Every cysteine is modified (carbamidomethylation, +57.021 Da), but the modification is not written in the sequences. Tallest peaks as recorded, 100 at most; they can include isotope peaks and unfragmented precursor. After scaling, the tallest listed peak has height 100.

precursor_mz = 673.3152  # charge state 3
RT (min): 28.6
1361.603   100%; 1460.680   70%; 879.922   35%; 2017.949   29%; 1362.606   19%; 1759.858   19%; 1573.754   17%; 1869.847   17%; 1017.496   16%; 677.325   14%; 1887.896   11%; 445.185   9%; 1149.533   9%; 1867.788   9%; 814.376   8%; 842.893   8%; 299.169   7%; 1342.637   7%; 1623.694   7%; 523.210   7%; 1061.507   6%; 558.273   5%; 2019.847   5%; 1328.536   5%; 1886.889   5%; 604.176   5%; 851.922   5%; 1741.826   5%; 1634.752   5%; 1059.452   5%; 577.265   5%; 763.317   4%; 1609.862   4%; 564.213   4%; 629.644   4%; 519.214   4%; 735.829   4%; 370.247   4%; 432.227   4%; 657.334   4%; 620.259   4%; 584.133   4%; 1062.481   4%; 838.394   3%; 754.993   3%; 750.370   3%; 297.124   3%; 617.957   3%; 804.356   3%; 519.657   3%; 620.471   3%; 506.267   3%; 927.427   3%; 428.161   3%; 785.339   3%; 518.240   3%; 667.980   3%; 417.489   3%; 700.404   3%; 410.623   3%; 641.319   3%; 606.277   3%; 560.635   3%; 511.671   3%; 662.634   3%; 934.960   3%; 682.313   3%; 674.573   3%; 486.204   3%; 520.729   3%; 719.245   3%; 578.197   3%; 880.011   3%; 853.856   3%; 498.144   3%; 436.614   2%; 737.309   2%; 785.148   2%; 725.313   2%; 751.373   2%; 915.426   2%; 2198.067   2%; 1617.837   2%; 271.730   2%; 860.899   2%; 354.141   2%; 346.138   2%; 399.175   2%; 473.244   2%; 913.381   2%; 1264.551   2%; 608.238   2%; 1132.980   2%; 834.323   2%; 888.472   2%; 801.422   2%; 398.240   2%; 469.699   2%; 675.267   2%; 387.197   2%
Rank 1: MQGQIVPDSFTHGTSEQR
Certainty: 99%
Not ruled out: none close
Elemental formula: C84H132N26O30S
Calculated mass: 2016.9323 Da
Bond coverage: 11 of 17
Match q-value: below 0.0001
From protein: Metalloprotease (SAMN05444388_102247, A0A1M5IV71)
Residues: 242-259
Residues the ladder does not order: G3-Q4, G13-R18
Labelled peaks:
internal GQI 299.169
internal GQIV 398.240
y7-NH3++ 399.175
b4-NH3+ 428.161
b4+ 445.185
b5+ 558.273
b6+ 657.334
y6+ 677.325
y7+ 814.376
y15-NH3++ 842.893
y16++ 879.922
y8+ 915.426
y9+ 1062.481
y10+ 1149.533
y11+ 1264.551
y12+ 1361.603
y12+ iso1 1362.606
y13+ 1460.680
y14+ 1573.754
y16-NH3+ 1741.826
y17-NH3+ 1869.847
y17+ 1886.889
y17+ iso1 1887.896

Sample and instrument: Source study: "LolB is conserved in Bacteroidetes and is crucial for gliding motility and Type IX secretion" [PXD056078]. Species: Flavobacterium johnsoniae. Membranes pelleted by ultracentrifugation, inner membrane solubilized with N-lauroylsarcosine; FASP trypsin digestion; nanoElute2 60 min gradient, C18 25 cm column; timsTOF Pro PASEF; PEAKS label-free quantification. Proteins were subjected to digestion with trypsin. The peptides were measured on timsTOF Pro.